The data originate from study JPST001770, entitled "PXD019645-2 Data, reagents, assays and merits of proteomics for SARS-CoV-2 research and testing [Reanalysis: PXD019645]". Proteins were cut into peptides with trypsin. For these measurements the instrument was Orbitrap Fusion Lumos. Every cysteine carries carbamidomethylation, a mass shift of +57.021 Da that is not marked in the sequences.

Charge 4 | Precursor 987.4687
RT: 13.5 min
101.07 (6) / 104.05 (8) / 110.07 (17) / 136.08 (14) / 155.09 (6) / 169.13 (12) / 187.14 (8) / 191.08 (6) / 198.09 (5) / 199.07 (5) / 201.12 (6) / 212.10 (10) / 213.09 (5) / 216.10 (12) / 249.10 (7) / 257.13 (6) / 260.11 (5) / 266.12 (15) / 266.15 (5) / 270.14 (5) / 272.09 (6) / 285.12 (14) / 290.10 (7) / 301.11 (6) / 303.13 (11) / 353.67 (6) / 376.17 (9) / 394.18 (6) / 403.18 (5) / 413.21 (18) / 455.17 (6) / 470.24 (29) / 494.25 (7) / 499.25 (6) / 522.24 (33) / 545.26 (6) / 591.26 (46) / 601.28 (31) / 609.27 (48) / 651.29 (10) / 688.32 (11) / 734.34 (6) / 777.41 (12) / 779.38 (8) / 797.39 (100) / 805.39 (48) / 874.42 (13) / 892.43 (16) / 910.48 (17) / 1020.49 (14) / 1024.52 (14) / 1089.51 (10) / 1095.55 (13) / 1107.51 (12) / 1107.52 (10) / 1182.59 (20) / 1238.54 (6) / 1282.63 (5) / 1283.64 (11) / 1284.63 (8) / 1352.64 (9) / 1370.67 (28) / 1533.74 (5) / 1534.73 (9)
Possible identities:
1) HQQQSPVSQSMQTLSDSLSGSSLYSTSANLPVMGHEK (99%)
Formula: C164H264N48O61S2 | Share of listed intensity explained: 88% | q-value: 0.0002
Explained peaks: imm Q 101.07 | imm M 104.05 | imm H 110.07 | imm Y 136.08 | QS-H2O internal 198.09 | LS internal 201.12 | QS internal 216.10 | b2-NH3+ 249.10 | QQ internal 257.13 | MQ internal 260.11 | b2+ 266.12 | SDS-H2O internal 272.09 | SQS-H2O internal 285.12 | SDS internal 290.10 | SQS internal 303.13 | b6++ 353.67 | b3-H2O+ 376.17 | b3+ 394.18 | LSDS internal 403.18 | y3+ 413.21 | MGHE internal 455.17 | y4+ 470.24 | PVSQS internal 499.25 | b4+ 522.24 | b10-H2O++ 545.26 | b5-H2O+ 591.26 | y5+ 601.28 | b5+ 609.27 | PVMGHE internal 651.29 | b6-H2O+ 688.32 | b13++ 734.34 | y7-H2O+ 779.38 | y7+ 797.39 | b7+ 805.39 | b8-H2O+ 874.42 | b8+ 892.43 | y8+ 910.48 | b9+ 1020.49 | y9+ 1024.52 | b10-H2O+ 1089.51 | y10+ 1095.55 | b21++ 1107.51 | b10+ 1107.52 | y11+ 1182.59 | b11+ 1238.54 | y25-NH3++ 1282.63 | y12+ 1283.64 | y13-H2O+ 1352.64 | y13+ 1370.67 | y14+ 1533.74